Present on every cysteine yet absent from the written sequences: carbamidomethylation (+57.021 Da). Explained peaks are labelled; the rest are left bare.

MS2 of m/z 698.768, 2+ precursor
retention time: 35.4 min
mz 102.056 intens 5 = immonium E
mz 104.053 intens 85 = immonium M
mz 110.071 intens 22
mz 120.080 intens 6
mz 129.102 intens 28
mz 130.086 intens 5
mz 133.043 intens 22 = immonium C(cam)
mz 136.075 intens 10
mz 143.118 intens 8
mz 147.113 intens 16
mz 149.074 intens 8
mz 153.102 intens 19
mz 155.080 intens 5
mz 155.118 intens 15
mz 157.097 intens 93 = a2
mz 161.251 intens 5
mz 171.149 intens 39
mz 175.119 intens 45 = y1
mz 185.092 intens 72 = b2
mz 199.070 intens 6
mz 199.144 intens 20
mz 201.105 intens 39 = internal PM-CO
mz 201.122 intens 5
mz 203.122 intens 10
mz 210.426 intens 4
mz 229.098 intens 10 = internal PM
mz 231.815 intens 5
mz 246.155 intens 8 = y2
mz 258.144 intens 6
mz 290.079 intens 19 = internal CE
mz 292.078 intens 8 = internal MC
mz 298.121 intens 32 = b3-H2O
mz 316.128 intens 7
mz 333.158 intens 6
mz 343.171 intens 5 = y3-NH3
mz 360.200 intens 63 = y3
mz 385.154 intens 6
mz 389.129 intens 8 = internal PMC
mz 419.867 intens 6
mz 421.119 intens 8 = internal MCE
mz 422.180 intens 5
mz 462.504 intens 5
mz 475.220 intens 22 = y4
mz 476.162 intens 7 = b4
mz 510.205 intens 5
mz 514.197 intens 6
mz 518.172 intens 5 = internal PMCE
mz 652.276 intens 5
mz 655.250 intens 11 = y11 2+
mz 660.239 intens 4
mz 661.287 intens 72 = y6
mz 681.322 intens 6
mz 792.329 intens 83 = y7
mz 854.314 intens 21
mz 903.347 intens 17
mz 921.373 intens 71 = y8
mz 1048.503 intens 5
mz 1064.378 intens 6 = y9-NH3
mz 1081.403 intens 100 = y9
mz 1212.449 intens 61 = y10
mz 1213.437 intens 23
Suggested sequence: SPMCEMGEDNAR
ID confidence: very high, 99%
Modifications: only the fixed ones | Elemental formula: C52H85N17O22S3 | Theoretical neutral mass: 1395.5217 Da | Intensity explained: 72% | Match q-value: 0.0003

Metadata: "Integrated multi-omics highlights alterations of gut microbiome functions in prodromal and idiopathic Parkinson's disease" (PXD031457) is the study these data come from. Sample details: organism: human gut metagenome; material: feces. Digestion of the proteins employed trypsin. Run on Q Exactive HF.